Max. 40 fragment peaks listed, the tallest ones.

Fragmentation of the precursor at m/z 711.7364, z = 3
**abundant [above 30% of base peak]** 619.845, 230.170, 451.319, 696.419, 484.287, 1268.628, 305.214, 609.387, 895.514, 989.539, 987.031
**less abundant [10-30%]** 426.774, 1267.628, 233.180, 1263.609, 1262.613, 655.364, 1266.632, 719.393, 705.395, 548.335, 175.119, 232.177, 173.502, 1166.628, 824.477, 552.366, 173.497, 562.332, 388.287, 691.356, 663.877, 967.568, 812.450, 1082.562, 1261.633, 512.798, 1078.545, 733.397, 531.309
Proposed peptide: [TMTpro]-K[TMTpro]DDGVDAQSGTK[TMTpro], probability 99%
Chemical formula: C72[13C]21H156N18[15N]6O31 | Share of listed intensity explained: 51% | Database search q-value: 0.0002 | Source protein: E3 ubiquitin-protein ligase HERC2 (Herc2, A0A0G2JUC9) | Position in protein: 62-73 | Taxon: Rattus norvegicus | Neutral mass: 2132.187 Da | Order taken from the database: K1-D2
Ion assignments:
mz,ion
619.85,b6^2+
451.32,y1
696.42,y4
484.29,b3^2+
305.21,cleaved tag
609.39,y3
895.51,y6
426.77,b2^2+
655.36,b7^2+
719.39,b8^2+
1166.63,y9
824.48,y5
552.37,y2
562.33,b5^2+
967.57,b3
512.80,b4^2+

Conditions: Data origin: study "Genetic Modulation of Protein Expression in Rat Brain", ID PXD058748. Taxon: Rattus norvegicus. Brain proteomes of two parental rat strains and 29 HXB/BXH recombinant inbred strains were profiled by TMT-based proteomics to map genetic regulation of protein expression. Runs are fractions of pooled TMT-labelled samples, so individual strains are mixed within each run. Recorded for this sample: material: whole brain. Digestion of the proteins employed trypsin. Run on Orbitrap Fusion, fragmented with HCD.